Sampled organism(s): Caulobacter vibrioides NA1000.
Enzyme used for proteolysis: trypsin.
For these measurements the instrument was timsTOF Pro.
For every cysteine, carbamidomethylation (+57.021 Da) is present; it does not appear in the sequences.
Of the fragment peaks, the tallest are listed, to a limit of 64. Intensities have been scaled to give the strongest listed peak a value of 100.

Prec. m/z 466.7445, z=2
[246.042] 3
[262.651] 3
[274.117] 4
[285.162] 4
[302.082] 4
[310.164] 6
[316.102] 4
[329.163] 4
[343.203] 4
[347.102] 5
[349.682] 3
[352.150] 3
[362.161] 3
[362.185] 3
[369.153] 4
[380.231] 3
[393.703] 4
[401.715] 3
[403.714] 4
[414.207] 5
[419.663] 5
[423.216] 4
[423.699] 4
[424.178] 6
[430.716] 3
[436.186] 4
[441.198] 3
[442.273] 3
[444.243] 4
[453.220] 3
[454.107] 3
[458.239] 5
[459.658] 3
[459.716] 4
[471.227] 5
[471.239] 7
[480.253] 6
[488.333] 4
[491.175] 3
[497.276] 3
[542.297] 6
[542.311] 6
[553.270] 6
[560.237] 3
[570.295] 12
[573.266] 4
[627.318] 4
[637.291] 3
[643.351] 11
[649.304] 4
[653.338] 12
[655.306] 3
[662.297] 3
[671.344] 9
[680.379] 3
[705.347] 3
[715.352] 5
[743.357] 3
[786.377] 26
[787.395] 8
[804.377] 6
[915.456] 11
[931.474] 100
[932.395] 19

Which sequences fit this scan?
ARGEGVTDK, 99%

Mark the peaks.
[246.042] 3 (?)
[262.651] 3 (?)
[274.117] 4 (?)
[285.162] 4 (b3)
[302.082] 4 (?)
[310.164] 6 (?)
[316.102] 4 (?)
[329.163] 4 (?)
[343.203] 4 (?)
[347.102] 5 (?)
[349.682] 3 (?)
[352.150] 3 (?)
[362.161] 3 (?)
[362.185] 3 (?)
[369.153] 4 (?)
[380.231] 3 (?)
[393.703] 4 (?)
[401.715] 3 (?)
[403.714] 4 (?)
[414.207] 5 (b4)
[419.663] 5 (?)
[423.216] 4 (?)
[423.699] 4 (?)
[424.178] 6 (?)
[430.716] 3 (?)
[436.186] 4 (?)
[441.198] 3 (?)
[442.273] 3 (?)
[444.243] 4 (y4-H2O)
[453.220] 3 (b5-H2O)
[454.107] 3 (?)
[458.239] 5 (?)
[459.658] 3 (?)
[459.716] 4 (?)
[471.227] 5 (b5)
[471.239] 7 (?)
[480.253] 6 (?)
[488.333] 4 (?)
[491.175] 3 (?)
[497.276] 3 (?)
[542.297] 6 (a6)
[542.311] 6 (?)
[553.270] 6 (b6-NH3)
[560.237] 3 (?)
[570.295] 12 (b6)
[573.266] 4 (?)
[627.318] 4 (?)
[637.291] 3 (?)
[643.351] 11 (a7)
[649.304] 4 (?)
[653.338] 12 (b7-H2O)
[655.306] 3 (?)
[662.297] 3 (?)
[671.344] 9 (b7)
[680.379] 3 (?)
[705.347] 3 (y7)
[715.352] 5 (?)
[743.357] 3 (?)
[786.377] 26 (b8)
[787.395] 8 (?)
[804.377] 6 (?)
[915.456] 11 (?)
[931.474] 100 (?)
[932.395] 19 (?)

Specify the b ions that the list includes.
b3, b4, b5, b6, b7 and b8.